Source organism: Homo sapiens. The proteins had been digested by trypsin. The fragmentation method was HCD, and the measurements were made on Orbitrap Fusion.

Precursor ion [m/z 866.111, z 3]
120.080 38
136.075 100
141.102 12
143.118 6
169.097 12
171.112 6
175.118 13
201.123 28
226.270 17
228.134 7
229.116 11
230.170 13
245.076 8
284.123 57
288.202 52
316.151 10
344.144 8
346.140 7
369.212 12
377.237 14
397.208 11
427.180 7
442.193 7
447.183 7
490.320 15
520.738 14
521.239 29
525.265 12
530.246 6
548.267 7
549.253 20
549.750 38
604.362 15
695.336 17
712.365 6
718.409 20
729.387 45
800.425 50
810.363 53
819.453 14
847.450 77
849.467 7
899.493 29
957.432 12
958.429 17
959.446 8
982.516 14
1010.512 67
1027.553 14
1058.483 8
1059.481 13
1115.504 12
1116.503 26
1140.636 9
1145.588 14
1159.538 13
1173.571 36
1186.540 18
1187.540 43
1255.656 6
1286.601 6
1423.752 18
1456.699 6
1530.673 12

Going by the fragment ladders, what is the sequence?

The 3+ precursor at m/z 866.111 corresponds to a neutral mass of 2595.311 Da.

Series: y; read from: C-terminus; start: water plus a proton (19.018):
y1 175.118: +156.100 = R
y2 288.202: +113.084 = L/I
y ion 729.387: +441.185 = a gap that this step does not resolve
y ion 800.425: +71.038 = A
y ion 899.493: +99.068 = V
y ion 1027.553: +128.060 = Q
y ion 1140.636: +113.083 = L/I
y ion 1255.656: +115.020 = D
y ion 1423.752: +168.096 = tentatively A + P, order unknown
From: last y ion; to: whole peptide (MH+); difference: 1172.57 = a gap that this step does not resolve

The b series is read from the N-terminus and starts from a proton (1.007):
b1 377.237: +376.230 = F with the terminal +229.16
b2 490.320: +113.083 = L/I
b3 604.362: +114.042 = N
b4 718.409: +114.047 = N
b5 847.450: +129.041 = E
b6 1010.512: +163.062 = Y
b7 1173.571: +163.059 = Y
b ion 1456.699: +283.128 = tentatively P + W, order unknown

Sequence with mass gaps: (tmt)-FLNNEYY<gap 168.096>DLQVA<gap 441.185>LR. L is written for L/I.

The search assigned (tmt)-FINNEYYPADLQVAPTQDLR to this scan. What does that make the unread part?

Gap 168.096 -> PA (168.090)
Gap 441.185 -> PTQD (441.186)
The peptide's calculated mass is 2595.317 Da.

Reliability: 0.99
Matched peaks: 175.118 (y1 +R); 288.202 (y2 +L); 729.387 (y6); 800.425 (y7 +A); 899.493 (y8 +V); 1027.553 (y9 +Q); 1140.636 (y10 +L); 1255.656 (y11 +D); 1423.752 (y13 +PA); 377.237 (b1 +(tmt)-F); 490.320 (b2 +I); 604.362 (b3 +N); 718.409 (b4 +N); 847.450 (b5 +E); 1010.512 (b6 +Y); 1173.571 (b7 +Y); 1456.699 (b10 +PAD); 712.365 (y6-17); 819.453 (a5); 982.516 (a6); 1145.588 (a7); 141.102 (int PA-28); 143.118 (int VA-28); 169.097 (int PA); 171.112 (int VA); 201.123 (int DL-28); 228.134 (int IN); 229.116 (int DL); 284.123 (int PAD); 369.212 (int VAPT); 397.208 (int PADL); 442.193 (int PTQD); 447.183 (int YPAD); 525.265 (int PADLQ); 120.080 (immonium F); 136.075 (immonium Y); 230.170 (whole tag)